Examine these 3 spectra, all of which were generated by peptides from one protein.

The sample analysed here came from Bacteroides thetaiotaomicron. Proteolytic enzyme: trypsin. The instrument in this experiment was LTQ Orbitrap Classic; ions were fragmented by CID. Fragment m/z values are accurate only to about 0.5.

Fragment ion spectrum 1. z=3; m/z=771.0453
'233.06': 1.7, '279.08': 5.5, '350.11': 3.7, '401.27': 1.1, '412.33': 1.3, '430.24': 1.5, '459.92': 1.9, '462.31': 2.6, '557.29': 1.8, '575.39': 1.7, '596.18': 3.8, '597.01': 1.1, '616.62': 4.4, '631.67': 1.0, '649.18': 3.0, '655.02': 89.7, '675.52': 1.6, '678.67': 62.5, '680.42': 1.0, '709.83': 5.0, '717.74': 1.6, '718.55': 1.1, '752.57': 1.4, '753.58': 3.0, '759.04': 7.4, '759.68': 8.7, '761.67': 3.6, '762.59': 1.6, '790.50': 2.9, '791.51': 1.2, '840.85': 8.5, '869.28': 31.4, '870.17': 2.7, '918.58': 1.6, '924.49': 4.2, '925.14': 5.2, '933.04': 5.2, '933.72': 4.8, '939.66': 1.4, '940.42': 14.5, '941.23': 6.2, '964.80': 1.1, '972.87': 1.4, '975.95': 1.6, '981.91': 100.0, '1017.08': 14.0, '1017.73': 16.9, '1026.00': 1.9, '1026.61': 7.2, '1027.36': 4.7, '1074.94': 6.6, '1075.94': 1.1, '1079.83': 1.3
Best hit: YDAPQGFDSVSLLKDNVASER
Match probability: 0.99
Runners-up: none found
Ion assignments: 462.31: y4; 790.50: y7; 840.85: y15²⁺; 869.28: y16²⁺; 933.04: y17²⁺; 981.91: y18²⁺; 655.02: y18³⁺; 1017.08: y19²⁺; 678.67: y19³⁺; 279.08: b2; 350.11: b3; 761.67: b14²⁺; 791.51: y7 iso1

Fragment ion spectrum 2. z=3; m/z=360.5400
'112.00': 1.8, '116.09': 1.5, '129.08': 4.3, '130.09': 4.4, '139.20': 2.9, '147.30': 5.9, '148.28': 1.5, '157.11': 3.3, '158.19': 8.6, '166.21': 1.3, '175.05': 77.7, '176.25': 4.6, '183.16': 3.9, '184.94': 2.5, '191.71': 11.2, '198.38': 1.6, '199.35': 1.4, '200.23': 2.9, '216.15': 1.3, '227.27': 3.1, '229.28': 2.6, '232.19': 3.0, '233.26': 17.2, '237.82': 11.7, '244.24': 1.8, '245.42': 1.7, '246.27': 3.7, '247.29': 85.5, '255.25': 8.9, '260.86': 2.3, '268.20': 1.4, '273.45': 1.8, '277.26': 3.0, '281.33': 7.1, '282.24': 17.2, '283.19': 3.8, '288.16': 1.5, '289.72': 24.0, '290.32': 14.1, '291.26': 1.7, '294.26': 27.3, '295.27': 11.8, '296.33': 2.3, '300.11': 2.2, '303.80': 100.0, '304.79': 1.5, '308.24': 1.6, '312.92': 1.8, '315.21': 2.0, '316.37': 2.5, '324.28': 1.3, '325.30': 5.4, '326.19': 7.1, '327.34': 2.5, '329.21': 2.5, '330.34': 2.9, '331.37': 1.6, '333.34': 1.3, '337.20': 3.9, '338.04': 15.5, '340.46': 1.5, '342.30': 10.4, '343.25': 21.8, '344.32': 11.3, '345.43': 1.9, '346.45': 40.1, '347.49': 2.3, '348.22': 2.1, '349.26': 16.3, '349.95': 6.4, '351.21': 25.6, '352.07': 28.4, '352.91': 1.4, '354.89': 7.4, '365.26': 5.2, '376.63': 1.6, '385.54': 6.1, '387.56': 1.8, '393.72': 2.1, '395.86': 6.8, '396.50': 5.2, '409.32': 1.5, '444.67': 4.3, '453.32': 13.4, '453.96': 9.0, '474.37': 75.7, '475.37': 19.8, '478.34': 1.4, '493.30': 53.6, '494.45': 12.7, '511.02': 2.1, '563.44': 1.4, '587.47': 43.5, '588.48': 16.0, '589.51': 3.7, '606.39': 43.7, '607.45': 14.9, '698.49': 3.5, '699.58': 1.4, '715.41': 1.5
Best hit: RHAQLLADR
Match probability: 0.99
Runners-up: none found
Ion assignments: 175.05: y1; 290.32: y2; 474.37: y4; 237.82: y4²⁺; 587.47: y5; 365.26: b3; 493.30: b4; 247.29: b4²⁺; 606.39: b5; 303.80: b5²⁺; 395.86: b7²⁺; 158.19: y1-NH3; 343.25: y3-H2O; 294.26: b2 or y5²⁺; 453.32: b8²⁺ or y8-H2O²⁺; 475.37: y4 iso1; 494.45: b4 iso1; 588.48: y5 iso1; 607.45: b5 iso1

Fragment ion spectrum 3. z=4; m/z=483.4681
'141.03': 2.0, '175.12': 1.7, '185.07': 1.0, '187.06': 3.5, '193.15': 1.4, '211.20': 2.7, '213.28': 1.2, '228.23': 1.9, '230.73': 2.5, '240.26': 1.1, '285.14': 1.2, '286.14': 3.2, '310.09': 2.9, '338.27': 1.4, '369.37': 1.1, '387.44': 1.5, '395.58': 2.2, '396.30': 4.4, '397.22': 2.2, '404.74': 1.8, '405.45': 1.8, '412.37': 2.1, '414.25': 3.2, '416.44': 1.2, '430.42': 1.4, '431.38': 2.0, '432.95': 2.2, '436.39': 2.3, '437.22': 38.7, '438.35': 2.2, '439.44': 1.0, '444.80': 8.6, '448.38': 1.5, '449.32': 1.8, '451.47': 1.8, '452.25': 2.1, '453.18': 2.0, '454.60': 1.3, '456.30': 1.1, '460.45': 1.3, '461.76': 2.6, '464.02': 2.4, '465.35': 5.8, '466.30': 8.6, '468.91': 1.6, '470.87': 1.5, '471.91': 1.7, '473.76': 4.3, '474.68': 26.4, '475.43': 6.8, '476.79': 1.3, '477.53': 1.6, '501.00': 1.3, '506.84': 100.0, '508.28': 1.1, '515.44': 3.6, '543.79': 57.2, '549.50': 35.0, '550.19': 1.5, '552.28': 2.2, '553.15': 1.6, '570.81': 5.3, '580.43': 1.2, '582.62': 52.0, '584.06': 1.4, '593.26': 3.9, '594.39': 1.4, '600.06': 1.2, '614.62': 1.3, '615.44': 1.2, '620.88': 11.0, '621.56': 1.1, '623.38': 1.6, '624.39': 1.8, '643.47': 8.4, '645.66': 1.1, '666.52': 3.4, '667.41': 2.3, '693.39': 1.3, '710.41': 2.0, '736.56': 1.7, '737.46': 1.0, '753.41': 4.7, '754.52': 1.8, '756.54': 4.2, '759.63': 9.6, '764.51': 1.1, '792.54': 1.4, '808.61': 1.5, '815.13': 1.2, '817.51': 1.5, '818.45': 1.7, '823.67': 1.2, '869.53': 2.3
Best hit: ADVQGEFEEHAEEERR
Match probability: 0.98
Runners-up: none found
Ion assignments: 230.73: y3²⁺; 666.52: y10²⁺; 444.80: y10³⁺; 759.63: y12²⁺; 506.84: y12³⁺; 549.50: y13³⁺; 582.62: y14³⁺; 620.88: y15³⁺; 187.06: b2; 286.14: b3; 414.25: b4

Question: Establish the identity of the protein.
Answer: Ferritin (BatF92_03190, A0A0P0EWR5).

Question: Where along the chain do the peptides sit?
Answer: ADVQGEFEEHAEEERR (49-64), RHAQLLADR (64-72), YDAPQGFDSVSLLKDNVASER (95-115).

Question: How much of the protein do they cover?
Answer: The peptides cover 45 of the 170 residues, i.e. 26%.